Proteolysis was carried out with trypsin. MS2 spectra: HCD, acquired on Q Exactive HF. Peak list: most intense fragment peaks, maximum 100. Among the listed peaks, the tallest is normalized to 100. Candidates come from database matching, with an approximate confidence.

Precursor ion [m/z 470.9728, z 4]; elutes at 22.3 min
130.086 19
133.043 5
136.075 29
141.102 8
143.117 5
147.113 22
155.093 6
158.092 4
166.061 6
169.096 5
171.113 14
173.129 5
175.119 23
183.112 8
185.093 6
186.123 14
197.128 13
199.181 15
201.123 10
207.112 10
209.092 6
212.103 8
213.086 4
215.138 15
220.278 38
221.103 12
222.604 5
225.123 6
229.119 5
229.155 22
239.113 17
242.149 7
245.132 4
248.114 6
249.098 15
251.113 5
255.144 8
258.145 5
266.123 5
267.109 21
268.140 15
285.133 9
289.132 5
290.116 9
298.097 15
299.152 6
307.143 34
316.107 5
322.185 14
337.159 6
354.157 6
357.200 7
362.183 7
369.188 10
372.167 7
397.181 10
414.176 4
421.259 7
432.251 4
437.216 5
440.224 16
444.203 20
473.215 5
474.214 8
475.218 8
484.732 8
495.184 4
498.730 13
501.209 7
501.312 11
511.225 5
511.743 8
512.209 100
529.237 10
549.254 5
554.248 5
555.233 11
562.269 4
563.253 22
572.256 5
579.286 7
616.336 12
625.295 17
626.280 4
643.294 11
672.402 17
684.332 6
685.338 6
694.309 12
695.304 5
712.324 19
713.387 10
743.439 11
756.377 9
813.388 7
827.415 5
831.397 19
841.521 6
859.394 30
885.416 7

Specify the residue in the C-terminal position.
K, lysine.

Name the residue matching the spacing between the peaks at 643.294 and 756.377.
Peak-to-peak difference 113.083; matches leucine or isoleucine (L/I), residue mass 113.084.

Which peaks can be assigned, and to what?
147.113 = y1 +K, 307.143 = y2 +C(cam), 444.203 = y3 +H, 222.604 = y3(2+), 572.256 = y4 +Q, 643.294 = y5 +A, 756.377 = y6 +I, 885.416 = y7 +E, 511.743 = y8(2+) +H, 685.338 = y11(2+) +ISF, 268.140 = b2 +(pyro)-QR, 397.181 = b3 +E, 512.209 = b4 +D, 625.295 = b5 +I, 712.324 = b6 +S, 859.394 = b7 +F, 498.730 = b8(2+) +H, 563.253 = b9(2+) +E, 437.216 = b11(3+) +IA, 130.086 = y1-NH3, 289.132 = y2-H2O, 290.116 = y2-NH3, 555.233 = y4-NH3, 251.113 = b2-NH3, 495.184 = b4-NH3, 694.309 = b6-H2O, 695.304 = b6-NH3, 554.248 = b9-H2O(2+), 369.188 = a3, 684.332 = a6, 831.397 = a7, 337.159 = AQH internal, 354.157 = SFH-H2O internal, 372.167 = SFH internal, 414.176 = FHE internal, 501.209 = SFHE internal, 133.043 = Imm-C(cam)

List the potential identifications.
(pyro)-QREDISFHEIAQHC(cam)K
Assignment confidence: firm
Runners-up: nothing close

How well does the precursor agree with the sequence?
By calculation the m/z is 470.9732, which means an error of -0.8 ppm.